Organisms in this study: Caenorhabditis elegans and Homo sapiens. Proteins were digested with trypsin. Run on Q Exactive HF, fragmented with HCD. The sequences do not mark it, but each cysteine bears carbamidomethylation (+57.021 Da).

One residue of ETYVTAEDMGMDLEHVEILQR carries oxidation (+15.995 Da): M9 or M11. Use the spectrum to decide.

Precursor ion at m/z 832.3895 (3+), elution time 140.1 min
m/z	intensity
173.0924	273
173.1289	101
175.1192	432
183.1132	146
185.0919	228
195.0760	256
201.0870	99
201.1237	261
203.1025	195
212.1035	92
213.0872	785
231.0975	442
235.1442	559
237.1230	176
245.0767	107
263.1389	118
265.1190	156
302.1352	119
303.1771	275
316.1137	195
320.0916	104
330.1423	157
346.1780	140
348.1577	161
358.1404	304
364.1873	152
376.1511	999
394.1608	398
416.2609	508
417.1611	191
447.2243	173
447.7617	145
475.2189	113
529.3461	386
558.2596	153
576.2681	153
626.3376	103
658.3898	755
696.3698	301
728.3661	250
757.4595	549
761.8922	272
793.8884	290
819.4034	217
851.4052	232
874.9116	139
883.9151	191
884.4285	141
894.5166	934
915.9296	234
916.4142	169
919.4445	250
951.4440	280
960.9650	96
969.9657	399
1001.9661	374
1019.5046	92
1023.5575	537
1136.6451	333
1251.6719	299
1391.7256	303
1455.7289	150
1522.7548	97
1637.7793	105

M11 fits y12(2+) at 728.3661 and y12 at 1455.7289; the alternative, M9, fails to. M11 bears the modification, and the peptide is ETYVTAEDMGM[Oxidation]DLEHVEILQR.

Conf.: almost certain
What each peak is: 173.09 = TA internal, 173.13 = VT-28 internal, 175.12 = y1, 183.11 = VT-18 internal, 201.09 = AE internal, 201.12 = VT internal, 203.10 = a2, 213.09 = b2-18, 231.10 = b2, 235.14 = YV-28 internal, 237.12 = TY-28 internal, 245.08 = ED internal, 263.14 = YV internal, 265.12 = TY internal, 302.14 = TAE internal, 303.18 = y2, 316.11 = AED internal, 320.09 = GM[Oxidation]D internal, 346.18 = TYV-18 internal, 364.19 = TYV internal, 376.15 = b3-18, 394.16 = b3, 416.26 = y3, 417.16 = TAED internal, 447.76 = y7(2+), 475.22 = b4-18, 529.35 = y4, 576.27 = b5-18, 626.34 = y10(2+), 658.39 = y5, 696.37 = y12-64(2+), 728.37 = y12(2+), 757.46 = y6, 761.89 = y13-64(2+), 793.89 = y13(2+), 819.40 = y14-64(2+), 851.41 = y14(2+), 894.52 = y7, 915.93 = y15(2+), 919.44 = y16-64(2+), 951.44 = y16(2+), 969.97 = y17-64(2+), 1001.97 = y17(2+), 1023.56 = y8, 1136.65 = y9, 1251.67 = y10, 1391.73 = y12-64, 1455.73 = y12